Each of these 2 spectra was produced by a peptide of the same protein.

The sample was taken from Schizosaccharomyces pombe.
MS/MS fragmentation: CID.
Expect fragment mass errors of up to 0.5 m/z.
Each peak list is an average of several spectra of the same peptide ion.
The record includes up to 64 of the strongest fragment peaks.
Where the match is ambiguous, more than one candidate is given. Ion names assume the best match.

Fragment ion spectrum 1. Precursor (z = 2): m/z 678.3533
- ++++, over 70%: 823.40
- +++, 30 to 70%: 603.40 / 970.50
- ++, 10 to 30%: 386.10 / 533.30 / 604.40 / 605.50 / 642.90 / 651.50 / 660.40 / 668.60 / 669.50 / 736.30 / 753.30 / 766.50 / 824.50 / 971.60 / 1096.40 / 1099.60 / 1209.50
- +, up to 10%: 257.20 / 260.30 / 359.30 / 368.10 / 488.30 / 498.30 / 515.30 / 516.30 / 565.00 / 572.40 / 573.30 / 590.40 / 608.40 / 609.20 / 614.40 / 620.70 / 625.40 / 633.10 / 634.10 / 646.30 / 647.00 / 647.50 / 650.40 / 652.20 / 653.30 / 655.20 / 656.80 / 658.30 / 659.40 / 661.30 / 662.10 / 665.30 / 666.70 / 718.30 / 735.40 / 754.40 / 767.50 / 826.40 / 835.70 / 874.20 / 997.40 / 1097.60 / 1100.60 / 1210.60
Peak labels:
260.30 → y2
359.30 → y3
603.40 → y5
766.50 → y6
823.40 → y7
970.50 → y8
1099.60 → y9
614.40 → y10++
642.90 → y11++
257.20 → b3
386.10 → b4
533.30 → b5
590.40 → b6
753.30 → b7
997.40 → b9
1096.40 → b10
1209.50 → b11
488.30 → y4-H2O
605.50 → y10-H2O++
368.10 → b4-H2O
515.30 → b5-H2O
516.30 → b5-NH3
573.30 → b6-NH3
735.40 → b7-H2O
736.30 → b7-NH3
669.50 → prec-H2O++
604.40 → y5 isotope
754.40 → b7 isotope
767.50 → y6 isotope
824.50 → y7 isotope
971.60 → y8 isotope
1097.60 → b10 isotope
1100.60 → y9 isotope
Shortlist: {"AGQEFGYPFVLK": "firm, 99%"}

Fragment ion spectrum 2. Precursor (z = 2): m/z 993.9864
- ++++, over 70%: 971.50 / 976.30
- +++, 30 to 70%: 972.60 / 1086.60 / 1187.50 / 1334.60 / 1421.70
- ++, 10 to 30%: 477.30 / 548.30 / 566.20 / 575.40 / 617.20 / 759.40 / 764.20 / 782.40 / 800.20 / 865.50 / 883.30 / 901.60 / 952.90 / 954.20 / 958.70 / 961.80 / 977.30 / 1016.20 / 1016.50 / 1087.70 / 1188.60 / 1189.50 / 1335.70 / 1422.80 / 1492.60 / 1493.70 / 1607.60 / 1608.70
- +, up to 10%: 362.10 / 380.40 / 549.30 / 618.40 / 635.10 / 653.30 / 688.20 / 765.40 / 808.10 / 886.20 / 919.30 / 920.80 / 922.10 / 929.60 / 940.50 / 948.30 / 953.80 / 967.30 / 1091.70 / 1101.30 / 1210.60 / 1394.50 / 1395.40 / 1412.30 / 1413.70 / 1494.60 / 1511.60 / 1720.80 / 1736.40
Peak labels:
575.40 → y5
688.20 → y6
759.40 → y7
971.50 → y9
1086.60 → y10
1187.50 → y11
1334.60 → y12
1421.70 → y13
1492.60 → y14
1607.60 → y15
1720.80 → y16
929.60 → y17++
566.20 → b5
653.30 → b6
800.20 → b7
1016.20 → b9
1511.60 → b14
362.10 → b3-H2O
635.10 → b6-H2O
782.40 → b7-H2O
883.30 → b8-H2O
1394.50 → b13-H2O
477.30 → b4-H2O or y9-H2O++
972.60 → y9 isotope
1087.70 → y10 isotope
1188.60 → y11 isotope
1335.70 → y12 isotope
1422.80 → y13 isotope
1608.70 → y15 isotope
Shortlist: {"EHIDASFTDPDAIVELSK": "firm, 99%"}

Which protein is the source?
Phosphoribosylaminoimidazole carboxylase (ade6, P15567).

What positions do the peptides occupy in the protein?
EHIDASFTDPDAIVELSK (48-65), AGQEFGYPFVLK (133-144).

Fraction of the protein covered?
In residues: 30 of 552, or 5%.